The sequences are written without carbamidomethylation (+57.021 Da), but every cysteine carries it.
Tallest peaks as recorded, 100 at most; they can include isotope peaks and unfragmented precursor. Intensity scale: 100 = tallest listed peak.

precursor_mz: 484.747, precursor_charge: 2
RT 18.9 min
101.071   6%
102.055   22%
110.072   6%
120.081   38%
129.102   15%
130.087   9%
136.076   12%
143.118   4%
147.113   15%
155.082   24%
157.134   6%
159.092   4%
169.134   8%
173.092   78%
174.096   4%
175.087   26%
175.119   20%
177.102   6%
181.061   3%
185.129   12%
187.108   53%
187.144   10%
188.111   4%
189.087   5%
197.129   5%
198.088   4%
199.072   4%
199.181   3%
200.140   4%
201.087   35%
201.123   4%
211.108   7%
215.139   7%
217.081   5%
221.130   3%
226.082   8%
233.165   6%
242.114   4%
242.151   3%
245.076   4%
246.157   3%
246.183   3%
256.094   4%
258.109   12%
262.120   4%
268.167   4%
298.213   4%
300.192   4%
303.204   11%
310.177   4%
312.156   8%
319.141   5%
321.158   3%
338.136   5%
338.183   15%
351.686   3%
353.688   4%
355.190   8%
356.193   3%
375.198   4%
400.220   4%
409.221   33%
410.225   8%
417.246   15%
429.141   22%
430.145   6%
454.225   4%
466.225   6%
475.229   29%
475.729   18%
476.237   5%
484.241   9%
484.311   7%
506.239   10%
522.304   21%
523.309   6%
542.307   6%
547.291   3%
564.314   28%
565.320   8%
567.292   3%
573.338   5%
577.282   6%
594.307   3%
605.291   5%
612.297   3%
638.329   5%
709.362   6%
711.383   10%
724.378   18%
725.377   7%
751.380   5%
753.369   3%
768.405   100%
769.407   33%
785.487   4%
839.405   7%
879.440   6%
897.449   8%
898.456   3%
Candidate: AEGFFNGVK 99%
Molecular formula: C45H65N11O13 | Matched intensity: 43% | Bond coverage: 8 of 8 | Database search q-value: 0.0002 | Species: Vibrio cholerae | Measured neutral mass: 967.479 Da | Order taken from the database: none
Annotation: 102.055 -> imm(E), 120.081 -> imm(F), 129.102 -> y1-H2O, 130.087 -> y1-NH3, 147.113 -> y1, 173.092 -> a2, 174.096 -> a2 isotope, 201.087 -> b2, 246.183 -> y2, 258.109 -> b3, 303.204 -> y3, 319.141 -> int FNG, 400.220 -> y4-NH3, 417.246 -> y4, 547.291 -> y5-NH3, 564.314 -> y5, 565.320 -> y5 isotope, 711.383 -> y6, 751.380 -> y7-NH3, 768.405 -> y7, 769.407 -> y7 isotope, 879.440 -> y8-H2O, 897.449 -> y8, 898.456 -> y8 isotope

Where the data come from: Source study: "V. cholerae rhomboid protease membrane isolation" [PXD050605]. Source species: Vibrio cholerae O1 biovar El Tor str. N16961. The sample: strain: N16961; material: membrane fraction; fraction: gel band 10. Cleavage enzyme: trypsin. Recorded on Orbitrap Fusion Lumos.